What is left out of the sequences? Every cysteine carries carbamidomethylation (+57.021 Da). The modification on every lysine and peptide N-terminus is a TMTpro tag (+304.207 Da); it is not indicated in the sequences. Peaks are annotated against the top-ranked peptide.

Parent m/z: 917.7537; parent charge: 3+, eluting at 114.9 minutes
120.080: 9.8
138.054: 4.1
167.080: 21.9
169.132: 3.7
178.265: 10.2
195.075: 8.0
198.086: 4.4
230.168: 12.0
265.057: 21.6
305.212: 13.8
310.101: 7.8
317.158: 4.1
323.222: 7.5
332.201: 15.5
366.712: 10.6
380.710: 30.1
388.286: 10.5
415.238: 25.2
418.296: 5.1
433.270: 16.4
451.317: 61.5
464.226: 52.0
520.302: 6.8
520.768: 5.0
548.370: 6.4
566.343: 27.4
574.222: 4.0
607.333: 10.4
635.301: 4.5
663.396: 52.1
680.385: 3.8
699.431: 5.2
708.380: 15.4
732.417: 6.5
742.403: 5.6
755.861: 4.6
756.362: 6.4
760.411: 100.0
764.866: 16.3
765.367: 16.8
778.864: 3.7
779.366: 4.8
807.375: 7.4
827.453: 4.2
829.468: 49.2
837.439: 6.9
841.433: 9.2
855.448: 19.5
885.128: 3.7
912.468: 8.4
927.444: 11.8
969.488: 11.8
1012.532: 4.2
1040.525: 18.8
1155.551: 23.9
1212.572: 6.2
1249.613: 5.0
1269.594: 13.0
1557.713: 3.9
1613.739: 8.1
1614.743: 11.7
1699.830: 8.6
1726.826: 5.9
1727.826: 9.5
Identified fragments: 120.080: imm F, 265.057: int. PS[Phospho], 305.212: intact tag, 332.201: y3++, 366.712: y4-H3PO4++, 415.238: y5-H3PO4++, 433.270: b1, 451.317: y1, 464.226: y5++, 520.302: b2, 520.768: y6++, 566.343: y2, 607.333: b3, 663.396: y3, 680.385: a4, 708.380: b4, 732.417: y4-H3PO4, 807.375: y13-H3PO4++, 827.453: a5, 829.468: y5-H3PO4, 837.439: b5-H2O, 855.448: b5, 912.468: b6, 927.444: y5, 969.488: b7, 1012.532: a8, 1040.525: b8, 1155.551: b9, 1212.572: b10, 1269.594: b11, 1613.739: b15-H3PO4, 1614.743: b15-H3PO4 isotope, 1726.826: b16-H3PO4, 1727.826: b16-H3PO4 isotope
Best match: QSSTFGGADGGFS[Phospho]AGIPS[Phospho]PDK - medium
Precursor neutral mass: 2750.239 Da

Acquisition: Sample details: fraction: 6. Enzyme used for proteolysis: trypsin. Fragmentation | HCD.